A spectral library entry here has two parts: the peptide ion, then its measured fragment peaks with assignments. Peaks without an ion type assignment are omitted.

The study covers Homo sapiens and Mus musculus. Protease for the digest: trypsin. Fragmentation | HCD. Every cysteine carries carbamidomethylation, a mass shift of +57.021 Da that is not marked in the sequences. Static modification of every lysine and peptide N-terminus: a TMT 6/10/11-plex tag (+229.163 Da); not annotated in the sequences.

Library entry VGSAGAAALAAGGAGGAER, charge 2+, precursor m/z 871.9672
158.0915:521 <y1-NH3>
175.1181:3765 <y1>
230.1692:10000 <intact tag>
301.2426:3869 <a1>
329.2381:2851 <b1>
386.2589:1700 <b2>
445.2952:1049 <a3>
473.2893:1572 <b3>
516.3297:789 <a4>
544.3334:1163 <b4>
601.3533:1824 <b5>
617.3026:464 <y7>
644.3899:1339 <a6>
672.3859:1803 <b6>
674.3170:930 <y8>
743.4247:2669 <b7>
745.3561:1289 <y9>
814.4582:3301 <b8>
816.3915:1375 <y10>
862.9578:1022 <precursor-H2O^2>
927.5444:2227 <b9>
929.4806:1117 <y11>
998.5830:1543 <b10>
1000.5112:1113 <y12>
1069.6089:566 <b11>
1071.5598:1453 <y13>
1126.6440:563 <b12>
1142.5845:1039 <y14>
1199.6145:1812 <y15>
1270.6647:971 <y16>
1311.7072:610 <b15>
1357.6766:1317 <y17>
1414.6976:4829 <y18>
1568.7985:993 <b18>
Estimated confidence: 99%

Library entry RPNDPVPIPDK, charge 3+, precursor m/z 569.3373
169.1332:250 <PV-CO internal>
183.1488:1455 <PI-CO internal>
197.1281:215 <PV internal>
211.1437:380 <PI internal>
213.0867:293 <DP internal>
230.1698:1233 <intact tag>
294.1800:173 <PVP internal>
294.6811:1311 <y3^2>
299.1868:335 <b3^2>
347.6950:563 <b4-H2O^2>
348.1895:301 <b4-NH3^2>
356.7003:10000 <b4^2>
376.2753:3430 <y1>
386.2665:542 <b1>
396.7145:242 <b5-NH3^2>
405.2269:2184 <b5^2>
445.7548:199 <b6-H2O^2>
454.7608:2460 <b6^2>
491.3022:1097 <y2>
503.2877:2190 <b7^2>
559.8289:740 <b8^2>
580.3405:158 <b3-NH3>
588.3546:8579 <y3>
652.3607:212 <y10-NH3^2>
694.3787:188 <b4-H2O>
695.3679:704 <b4-NH3>
701.4345:530 <y4>
712.3925:1738 <b4>
798.4908:2080 <y5>
809.4474:197 <b5>
880.5179:966 <a6>
891.4876:174 <b6-NH3>
908.5107:1066 <b6>
994.6113:495 <y7>
Estimated confidence: 99%

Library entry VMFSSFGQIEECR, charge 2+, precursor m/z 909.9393
120.0806:771 <immonium F>
158.0920:463 <y1-NH3>
175.1182:1830 <y1>
186.0877:421 <GQ internal>
230.1691:10000 <intact tag>
301.2426:3276 <a1>
318.1229:1304 <y2-NH3>
329.2376:4067 <b1>
335.1482:3835 <y2>
432.2846:555 <a2>
460.2774:2646 <b2>
464.1900:979 <y3>
579.3554:584 <a3>
607.3447:1614 <b3>
694.3771:1438 <b4>
763.3997:476 <b5-H2O>
781.4098:1359 <b5>
985.4953:1164 <b7>
1038.4689:739 <y8>
1113.5549:1302 <b8>
1212.5220:1613 <y10>
1355.6732:560 <b10>
1359.5941:1479 <y11>
1490.6287:2866 <y12>
Estimated confidence: 99%